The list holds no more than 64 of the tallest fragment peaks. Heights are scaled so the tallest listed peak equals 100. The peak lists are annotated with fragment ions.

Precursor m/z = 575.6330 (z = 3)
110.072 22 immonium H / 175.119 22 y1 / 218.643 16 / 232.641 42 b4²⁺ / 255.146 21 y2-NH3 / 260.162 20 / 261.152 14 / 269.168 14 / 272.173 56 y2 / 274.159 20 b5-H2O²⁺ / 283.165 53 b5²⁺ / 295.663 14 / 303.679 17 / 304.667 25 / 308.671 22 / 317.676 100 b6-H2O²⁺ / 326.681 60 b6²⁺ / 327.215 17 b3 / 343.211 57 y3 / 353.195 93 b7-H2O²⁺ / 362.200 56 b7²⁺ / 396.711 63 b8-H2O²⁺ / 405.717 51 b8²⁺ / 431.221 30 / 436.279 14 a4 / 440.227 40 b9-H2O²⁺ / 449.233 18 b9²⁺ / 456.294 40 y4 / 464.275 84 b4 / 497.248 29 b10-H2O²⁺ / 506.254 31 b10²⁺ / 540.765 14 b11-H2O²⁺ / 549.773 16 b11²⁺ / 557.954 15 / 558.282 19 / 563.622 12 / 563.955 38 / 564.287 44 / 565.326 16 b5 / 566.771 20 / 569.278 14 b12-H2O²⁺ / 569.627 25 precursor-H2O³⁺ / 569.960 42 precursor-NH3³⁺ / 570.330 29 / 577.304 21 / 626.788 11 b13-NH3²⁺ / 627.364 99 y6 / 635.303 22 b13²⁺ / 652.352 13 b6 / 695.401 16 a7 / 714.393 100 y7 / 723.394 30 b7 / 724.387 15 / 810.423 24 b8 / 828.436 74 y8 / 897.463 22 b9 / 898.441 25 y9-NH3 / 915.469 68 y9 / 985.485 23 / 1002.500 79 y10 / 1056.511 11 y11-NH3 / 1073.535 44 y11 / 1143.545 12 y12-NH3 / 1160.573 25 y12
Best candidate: RVAHTSASSNSGNLAPR (99%)
PTMs: none
Molecular formula: C69H117N27O25
Calculated monoisotopic mass: 1723.8714 Da
Error: +3.3 ppm
Neutral mass: 1723.877 Da
Residues whose order the peaks leave open: R1-A3, G12-N13

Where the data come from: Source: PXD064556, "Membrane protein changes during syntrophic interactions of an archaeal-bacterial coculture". Organisms in this study: Nitratidesulfovibrio vulgaris str. Hildenborough and Methanococcus maripaludis S2. Experimental condition: material: whole cells; medium: CCMA medium, anaerobic, 37 °C; time: stationary phase. Peptides were produced with trypsin as the protease. Acquired on Orbitrap Exploris 480 with HCD.